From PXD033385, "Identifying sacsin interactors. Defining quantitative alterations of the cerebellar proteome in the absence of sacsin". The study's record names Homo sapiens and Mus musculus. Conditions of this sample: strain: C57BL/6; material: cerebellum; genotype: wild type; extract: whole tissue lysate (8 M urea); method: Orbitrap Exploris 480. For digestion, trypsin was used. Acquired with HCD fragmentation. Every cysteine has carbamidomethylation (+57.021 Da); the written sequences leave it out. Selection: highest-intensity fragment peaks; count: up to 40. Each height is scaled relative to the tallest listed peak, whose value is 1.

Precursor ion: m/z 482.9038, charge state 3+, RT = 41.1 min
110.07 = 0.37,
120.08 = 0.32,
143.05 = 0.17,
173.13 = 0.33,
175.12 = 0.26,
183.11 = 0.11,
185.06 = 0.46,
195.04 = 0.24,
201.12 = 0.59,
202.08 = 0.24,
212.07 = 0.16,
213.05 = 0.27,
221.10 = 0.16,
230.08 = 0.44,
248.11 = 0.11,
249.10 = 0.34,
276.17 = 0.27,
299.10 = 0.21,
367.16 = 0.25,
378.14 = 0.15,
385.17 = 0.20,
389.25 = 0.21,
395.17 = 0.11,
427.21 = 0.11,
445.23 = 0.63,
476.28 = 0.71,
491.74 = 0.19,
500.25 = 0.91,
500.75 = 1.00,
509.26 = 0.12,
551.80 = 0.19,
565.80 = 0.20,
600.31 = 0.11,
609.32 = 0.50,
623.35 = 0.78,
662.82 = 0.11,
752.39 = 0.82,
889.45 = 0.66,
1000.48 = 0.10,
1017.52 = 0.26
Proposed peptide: DNSIQHEFSLTR [secure, 99%]
PTMs: none; Theoretical neutral mass: 1445.6899 Da; Error: -0.2 ppm; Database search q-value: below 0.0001; Protein match: Thy-1 membrane glycoprotein (Thy1, P01831); Species: Mus musculus; Measured neutral mass: 1445.690 Da; Order not fixed by the main ion series: D1-N2
Annotated peaks: immonium H = 110.07, immonium F = 120.08, int SI-CO = 173.13, y1 = 175.12, int SI-H2O = 183.11, int SI = 201.12, a2 = 202.08, b2-H2O = 212.07, b2-NH3 = 213.05, b2 = 230.08, y2 = 276.17, b3-H2O = 299.10, y3 = 389.25, int QHE = 395.17, y7++ = 445.23, y4 = 476.28, y8-H2O++ = 500.25, y8-NH3++ = 500.75, y8++ = 509.26, y9++ = 565.80, y10-H2O++ = 600.31, y10++ = 609.32, y5 = 623.35, y6 = 752.39, y7 = 889.45, y8-NH3 = 1000.48, y8 = 1017.52